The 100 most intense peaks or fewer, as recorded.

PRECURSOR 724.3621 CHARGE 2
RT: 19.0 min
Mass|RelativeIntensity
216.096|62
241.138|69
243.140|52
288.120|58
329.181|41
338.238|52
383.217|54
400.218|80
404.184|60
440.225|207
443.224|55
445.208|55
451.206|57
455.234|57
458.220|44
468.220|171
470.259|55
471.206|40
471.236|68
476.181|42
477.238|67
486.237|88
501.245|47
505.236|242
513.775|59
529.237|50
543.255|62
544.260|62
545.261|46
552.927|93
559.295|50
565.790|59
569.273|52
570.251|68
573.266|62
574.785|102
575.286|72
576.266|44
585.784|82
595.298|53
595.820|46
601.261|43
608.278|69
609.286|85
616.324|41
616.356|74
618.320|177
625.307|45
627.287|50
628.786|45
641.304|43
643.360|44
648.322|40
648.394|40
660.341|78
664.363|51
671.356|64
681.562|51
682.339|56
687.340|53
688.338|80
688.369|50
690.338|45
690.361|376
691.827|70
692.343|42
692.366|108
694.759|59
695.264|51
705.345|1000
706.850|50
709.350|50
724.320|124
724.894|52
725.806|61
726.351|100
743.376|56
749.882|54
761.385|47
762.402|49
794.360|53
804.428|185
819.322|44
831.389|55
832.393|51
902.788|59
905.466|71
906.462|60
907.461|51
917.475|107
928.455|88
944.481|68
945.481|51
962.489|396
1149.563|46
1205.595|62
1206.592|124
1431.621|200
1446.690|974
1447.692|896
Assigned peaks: 404.18 [y4], 505.24 [y5 +T], 618.32 [y6 +L], 705.35 [y7 +S], 804.43 [y8 +V], 905.47 [y9 +T], 962.49 [y10 +G], 574.79 [y11++ +W], 1205.60 [y12 +G], 486.24 [b4], 543.26 [b5 +G], 743.38 [b7 +TV], 687.34 [y7-H2O], 688.34 [y7-NH3], 944.48 [y10-H2O], 565.79 [y11-H2O++], 468.22 [b4-H2O], 575.29 [y11++ isotope], 906.46 [y9 isotope], 907.46 [y9 2nd isotope], 945.48 [y10-H2O isotope]
Candidate: EIGWGTVSLTGDGR
Posterior probability: 99%
Calculated monoisotopic mass: 1446.7103 Da | Cleavages seen: 9 of 13 | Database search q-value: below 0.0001 | Protein match: Glutamine amidotransferase class-I (Amuc_1954, B2UNQ1) | Position in protein: 116-129 | Protein's organism: Akkermansia muciniphila | Measured neutral mass: 1446.710 Da
Probable second peptide in the scan: TNLAM[+15.9949]LVPPASYR (2+, m/z 724.88): 216.10 [b2], 329.18 [b3], 400.22 [b4], 660.34 [b6], 690.36 [y6]

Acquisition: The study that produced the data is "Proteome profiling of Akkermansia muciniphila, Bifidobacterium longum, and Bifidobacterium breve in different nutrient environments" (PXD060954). Derived from Akkermansia muciniphila ATCC BAA-835. Experimental condition: strain: ATCC BAA-835; treatment: monoculture; medium: BHI base medium; material: cell pellet; time: 24 h. Enzyme: trypsin. Data were collected on timsTOF Pro.